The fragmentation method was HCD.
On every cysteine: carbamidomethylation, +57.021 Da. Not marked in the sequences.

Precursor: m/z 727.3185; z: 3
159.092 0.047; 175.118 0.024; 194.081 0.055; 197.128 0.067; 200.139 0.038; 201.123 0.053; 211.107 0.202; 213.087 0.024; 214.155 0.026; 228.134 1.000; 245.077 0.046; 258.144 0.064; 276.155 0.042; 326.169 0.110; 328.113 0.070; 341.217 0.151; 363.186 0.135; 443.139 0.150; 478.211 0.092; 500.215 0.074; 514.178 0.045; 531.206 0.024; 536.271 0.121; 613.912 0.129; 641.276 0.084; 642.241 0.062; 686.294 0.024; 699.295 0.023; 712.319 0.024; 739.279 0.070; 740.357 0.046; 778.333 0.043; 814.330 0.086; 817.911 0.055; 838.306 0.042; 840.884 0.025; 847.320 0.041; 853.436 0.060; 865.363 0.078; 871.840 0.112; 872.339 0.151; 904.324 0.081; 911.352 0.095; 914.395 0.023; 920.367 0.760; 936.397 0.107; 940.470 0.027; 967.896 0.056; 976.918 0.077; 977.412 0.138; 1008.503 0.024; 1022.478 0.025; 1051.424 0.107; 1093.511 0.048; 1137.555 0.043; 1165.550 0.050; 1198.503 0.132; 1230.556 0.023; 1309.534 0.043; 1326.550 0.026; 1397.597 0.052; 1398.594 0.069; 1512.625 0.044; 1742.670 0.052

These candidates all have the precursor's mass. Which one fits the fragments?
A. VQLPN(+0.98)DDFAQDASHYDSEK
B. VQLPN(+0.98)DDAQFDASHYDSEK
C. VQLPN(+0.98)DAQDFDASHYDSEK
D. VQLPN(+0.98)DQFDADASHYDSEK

B fits best.

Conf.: 0.99
Assigned peaks: y2 276.155; y3 363.186; y4 478.211; y5 641.276; y6 778.333; y7 865.363; y8 936.397; y9 1051.424; y10 1198.503; y11 1326.550; y12 1397.597; y12 2+ 699.295; y13 1512.625; y14 2+ 814.330; y15 1742.670; y15 2+ 871.840; y16 2+ 920.367; y16 3+ 613.912; y17 2+ 976.918; b2 228.134; b3 341.217; y2-H2O 258.144; y11-NH3 1309.534; y16-H2O 2+ 911.352; y17-H2O 2+ 967.896; b2-NH3 211.107; b5-NH3 536.271; a2 200.139; internal-PN(+0.98) 213.087; internal-LPN(+0.98) 326.169; internal-PN(+0.98)D 328.113; internal-PN(+0.98)DD 443.139; internal-PN(+0.98)DDA 514.178; y15 2+ 13C 872.339; y17 2+ 13C 977.412; y12 13C 1398.594